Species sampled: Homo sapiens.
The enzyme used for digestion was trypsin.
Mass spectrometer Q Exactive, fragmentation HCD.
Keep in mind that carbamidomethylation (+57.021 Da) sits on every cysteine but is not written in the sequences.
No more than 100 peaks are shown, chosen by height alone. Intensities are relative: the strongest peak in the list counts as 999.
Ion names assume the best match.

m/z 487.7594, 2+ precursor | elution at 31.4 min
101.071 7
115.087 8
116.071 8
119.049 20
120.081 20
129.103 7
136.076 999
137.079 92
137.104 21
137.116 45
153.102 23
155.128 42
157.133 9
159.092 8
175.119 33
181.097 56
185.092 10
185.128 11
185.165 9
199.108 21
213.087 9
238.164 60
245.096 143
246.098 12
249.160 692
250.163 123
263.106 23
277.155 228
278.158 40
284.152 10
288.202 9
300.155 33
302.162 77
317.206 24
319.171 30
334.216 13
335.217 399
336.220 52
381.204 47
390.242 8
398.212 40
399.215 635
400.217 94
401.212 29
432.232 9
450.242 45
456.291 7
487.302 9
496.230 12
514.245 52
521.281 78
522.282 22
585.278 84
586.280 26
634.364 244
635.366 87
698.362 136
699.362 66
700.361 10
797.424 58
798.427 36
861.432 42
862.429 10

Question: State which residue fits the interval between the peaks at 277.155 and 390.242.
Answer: The spacing comes out at 113.087. That corresponds to leucine or isoleucine (L/I), residue mass 113.084.

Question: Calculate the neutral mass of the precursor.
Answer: Taking the proton mass 1.00728 off the m/z and then multiplying by 2 gives 973.504 Da.

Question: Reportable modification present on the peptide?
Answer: Yes, record oxidation on M7 and a heavy SILAC label on K8.

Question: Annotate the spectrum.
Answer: 136.076: imm. Y, 137.079: imm. Y 13C, 137.116: y1-H2O, 155.128: y1, 157.133: internal LA-CO, 185.092: internal DP-CO, 185.128: internal LA, 213.087: internal DP, 238.164: y2-CH4SO, 245.096: internal PM(ox), 246.098: internal PM(ox) 13C, 249.160: a2, 250.163: a2 13C, 277.155: b2, 278.158: b2 13C, 284.152: y2-H2O, 300.155: internal LAD, 302.162: y2, 335.217: y3-CH4SO, 336.220: y3-CH4SO 13C, 381.204: y3-H2O, 390.242: b3, 399.215: y3, 400.217: y3 13C, 450.242: y4-CH4SO, 496.230: y4-H2O, 514.245: y4, 521.281: y5-CH4SO, 522.282: y5-CH4SO 13C, 585.278: y5, 586.280: y5 13C, 634.364: y6-CH4SO, 635.366: y6-CH4SO 13C, 698.362: y6, 699.362: y6 13C, 700.361: y6 13C2, 797.424: y7-CH4SO, 798.427: y7-CH4SO 13C, 861.432: y7, 862.429: y7 13C

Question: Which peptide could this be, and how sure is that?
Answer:
1) LYLADPM(ox)K(+8) - 99%

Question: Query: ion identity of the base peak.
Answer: What appears at m/z 136.076 is imm. Y, namely the immonium ion of tyrosine.